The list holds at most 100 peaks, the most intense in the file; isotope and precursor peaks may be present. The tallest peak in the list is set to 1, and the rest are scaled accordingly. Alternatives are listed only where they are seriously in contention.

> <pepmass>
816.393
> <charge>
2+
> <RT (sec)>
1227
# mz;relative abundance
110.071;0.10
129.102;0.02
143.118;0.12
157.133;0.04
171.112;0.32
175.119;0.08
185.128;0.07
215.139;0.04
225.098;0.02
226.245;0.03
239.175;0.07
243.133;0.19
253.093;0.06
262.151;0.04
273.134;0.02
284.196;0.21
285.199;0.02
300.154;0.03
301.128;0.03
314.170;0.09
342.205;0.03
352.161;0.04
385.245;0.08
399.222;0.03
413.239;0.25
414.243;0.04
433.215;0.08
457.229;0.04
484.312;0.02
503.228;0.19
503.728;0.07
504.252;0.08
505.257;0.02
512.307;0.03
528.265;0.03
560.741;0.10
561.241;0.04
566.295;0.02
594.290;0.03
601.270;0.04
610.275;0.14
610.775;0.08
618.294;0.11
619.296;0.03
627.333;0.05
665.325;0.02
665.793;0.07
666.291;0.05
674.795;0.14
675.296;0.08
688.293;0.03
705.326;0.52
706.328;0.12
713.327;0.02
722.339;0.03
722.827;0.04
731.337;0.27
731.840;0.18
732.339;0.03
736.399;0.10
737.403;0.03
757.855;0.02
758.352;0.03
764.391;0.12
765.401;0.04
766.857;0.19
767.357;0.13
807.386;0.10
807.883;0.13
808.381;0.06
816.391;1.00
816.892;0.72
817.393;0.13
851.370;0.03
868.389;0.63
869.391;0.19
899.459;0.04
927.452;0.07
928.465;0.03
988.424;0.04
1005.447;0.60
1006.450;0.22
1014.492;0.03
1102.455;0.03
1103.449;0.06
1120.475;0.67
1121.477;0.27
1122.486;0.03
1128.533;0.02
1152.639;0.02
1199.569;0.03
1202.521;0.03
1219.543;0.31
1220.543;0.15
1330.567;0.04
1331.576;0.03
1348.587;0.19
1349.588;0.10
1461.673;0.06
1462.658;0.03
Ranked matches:
  VALEVDHYSNAGNSR	high, 99%
Formula: C68H106N22O25
Calculated mass: 1630.7699 Da
Intensity explained: 97%
Cleavages seen: 13 of 14
Cleavage: one end was not made by the enzyme
Explained peaks:
m/z 175.119: y1+
m/z 262.151: y2+
m/z 433.215: y4+
m/z 504.252: y5+
m/z 618.294: y6+
m/z 705.326: y7+
m/z 868.389: y8+
m/z 1005.447: y9+
m/z 503.228: y9++
m/z 1120.475: y10+
m/z 560.741: y10++
m/z 1219.543: y11+
m/z 610.275: y11++
m/z 1348.587: y12+
m/z 674.795: y12++
m/z 1461.673: y13+
m/z 731.337: y13++
m/z 766.857: y14++
m/z 171.112: b2+
m/z 284.196: b3+
m/z 413.239: b4+
m/z 512.307: b5+
m/z 627.333: b6+
m/z 764.391: b7+
m/z 927.452: b8+
m/z 1014.492: b9+
m/z 1128.533: b10+
m/z 1199.569: b11+
m/z 601.270: y6-NH3+
m/z 688.293: y7-NH3+
m/z 851.370: y8-NH3+
m/z 988.424: y9-NH3+
m/z 1102.455: y10-H2O+
m/z 1103.449: y10-NH3+
m/z 1202.521: y11-NH3+
m/z 1330.567: y12-H2O+
m/z 665.793: y12-H2O++
m/z 722.339: y13-H2O++
m/z 722.827: y13-NH3++
m/z 757.855: y14-H2O++
m/z 143.118: a2+
m/z 385.245: a4+
m/z 484.312: a5+
m/z 736.399: a7+
m/z 899.459: a8+
m/z 807.386: precursor-H2O++
m/z 807.883: precursor-NH3++
m/z 816.391: precursor++
m/z 157.133: int AL-CO
m/z 185.128: int AL
m/z 215.139: int LE-CO
m/z 225.098: int DH-CO
m/z 243.133: int LE
m/z 253.093: int DH
m/z 273.134: int HY-CO
m/z 301.128: int HY
m/z 314.170: int ALE
m/z 352.161: int VDH
m/z 457.229: int LEVD
m/z 110.071: imm H
m/z 285.199: b3+ iso1
m/z 414.243: b4+ iso1
m/z 503.728: y9++ iso1
m/z 505.257: y5+ iso1
m/z 561.241: y10++ iso1
m/z 610.775: y11++ iso1
m/z 619.296: y6+ iso1
m/z 666.291: y12-H2O++ iso1
m/z 675.296: y12++ iso1
m/z 706.328: y7+ iso1
m/z 731.840: y13++ iso1
m/z 732.339: y13++ iso2
m/z 737.403: a7+ iso1
m/z 758.352: y14-H2O++ iso1
m/z 765.401: b7+ iso1
m/z 767.357: y14++ iso1
m/z 808.381: precursor-NH3++ iso1
m/z 816.892: precursor++ iso1
m/z 817.393: precursor++ iso2
m/z 869.391: y8+ iso1
m/z 1006.450: y9+ iso1
m/z 1121.477: y10+ iso1
m/z 1122.486: y10+ iso2
m/z 1220.543: y11+ iso1
m/z 1331.576: y12-H2O+ iso1
m/z 1349.588: y12+ iso1

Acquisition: The proteins were cleaved with trypsin. Instrument: Orbitrap Exploris 480.